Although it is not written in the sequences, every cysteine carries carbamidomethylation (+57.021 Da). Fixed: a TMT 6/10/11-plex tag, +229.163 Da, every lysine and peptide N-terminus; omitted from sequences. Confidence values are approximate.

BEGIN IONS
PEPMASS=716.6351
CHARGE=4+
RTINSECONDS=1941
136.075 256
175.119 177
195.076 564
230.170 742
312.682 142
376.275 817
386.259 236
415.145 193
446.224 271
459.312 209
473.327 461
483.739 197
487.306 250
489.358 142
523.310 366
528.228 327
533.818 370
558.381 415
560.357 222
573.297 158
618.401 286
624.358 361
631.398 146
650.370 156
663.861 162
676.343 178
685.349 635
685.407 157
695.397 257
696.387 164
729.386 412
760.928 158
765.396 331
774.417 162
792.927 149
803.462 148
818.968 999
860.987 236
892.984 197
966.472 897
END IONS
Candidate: GVTYDSGGLSLKPSNSM(+15.99)ATM(+15.99)K (99%)
Mods: oxidation on M17 and oxidation on M20; Mass error: +1.3 ppm; Share of listed intensity explained: 59%; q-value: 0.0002; Protein match: Probable cytosol aminopeptidase (pepA, A0ABX6NJZ2); Protein's organism: Oceanidesulfovibrio marinus; Measured neutral mass: 2862.511 Da; Order not shown by the fragments: G1-V2, S6-G8, S10-L11, P13-M17
Explained peaks: 818.968 [b12++], 966.472 [b8], 376.275 [y1], 230.170 [cleaved tag], 558.381 [internal-SLK], 523.310 [y2], 624.358 [y3], 765.396 [b5], 695.397 [y4], 136.075 [imm Y], 487.306 [b3], 386.259 [b2], 860.987 [y12-CH4SO++], 560.357 [y3-CH4SO], 459.312 [a3], 892.984 [y12++], 760.928 [y10-CH4SO++], 650.370 [b4], 792.927 [y10++], 631.398 [y4-CH4SO], 312.682 [y3++]

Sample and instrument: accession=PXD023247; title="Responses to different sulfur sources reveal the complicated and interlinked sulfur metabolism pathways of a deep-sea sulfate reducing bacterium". The sample originates from Oceanidesulfovibrio marinus. Sample conditions: run type: fraction series; strain: CS1; material: cells. Proteolysis: trypsin. Spectra from Q Exactive Plus, fragmentation method HCD.